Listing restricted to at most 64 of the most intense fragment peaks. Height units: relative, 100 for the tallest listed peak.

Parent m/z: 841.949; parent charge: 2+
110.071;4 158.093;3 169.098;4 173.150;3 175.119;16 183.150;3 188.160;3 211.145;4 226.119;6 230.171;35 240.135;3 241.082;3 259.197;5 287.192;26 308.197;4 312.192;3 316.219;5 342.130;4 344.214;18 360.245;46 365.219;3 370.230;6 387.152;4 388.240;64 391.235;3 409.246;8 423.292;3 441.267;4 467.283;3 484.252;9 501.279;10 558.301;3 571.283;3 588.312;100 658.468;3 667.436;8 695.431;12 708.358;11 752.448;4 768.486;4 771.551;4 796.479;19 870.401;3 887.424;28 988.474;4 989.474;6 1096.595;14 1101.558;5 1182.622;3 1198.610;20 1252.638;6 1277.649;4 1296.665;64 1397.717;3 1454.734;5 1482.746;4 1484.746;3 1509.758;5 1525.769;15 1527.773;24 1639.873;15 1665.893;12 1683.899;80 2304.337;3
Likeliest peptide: (tmt)-GTPPLTPSDSPQTR
Probability: 0.99
Calculated mass: 1681.8838 Da
Matched intensity: 58%
Bond coverage: 9 of 13
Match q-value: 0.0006
Protein's organism: Homo sapiens
Neutral mass: 1681.883 Da
Peak identities: 158.093: y1-NH3, 175.119: y1, 183.150: int PL-CO, 211.145: int PL, 226.119: int PQ, 230.171: tag ion, 259.197: a1, 287.192: b1, 308.197: int PPL, 312.192: int PLT, 360.245: a2, 370.230: b2-H2O, 387.152: int PSDS, 388.240: b2, 409.246: int TPPL, 467.283: b3-H2O, 484.252: y4-NH3, 501.279: y4, 571.283: y5-NH3, 588.312: y5, 667.436: a5, 695.431: b5, 768.486: a6, 796.479: b6, 870.401: y8-NH3, 887.424: y8, 988.474: y9, 1101.558: y10, 1182.622: b10, 1198.610: y11, 1277.649: y12-H2O

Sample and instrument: Origin (species): Homo sapiens. Sample details: strain: iPSC line with NKX2-1 GFP and SFTPC tdTomato reporters; material: iPSC-derived alveolar epithelial type 2 cells; genotype: doxycycline-inducible KRAS G12D in AAVS1; extract: whole proteome; tmt mix: doxycycline vs vehicle. The sample was digested using trypsin. Spectra from Q Exactive HF-X. Multiply charged fragments may be listed at their singly charged m/z, since the data were charge-deconvoluted.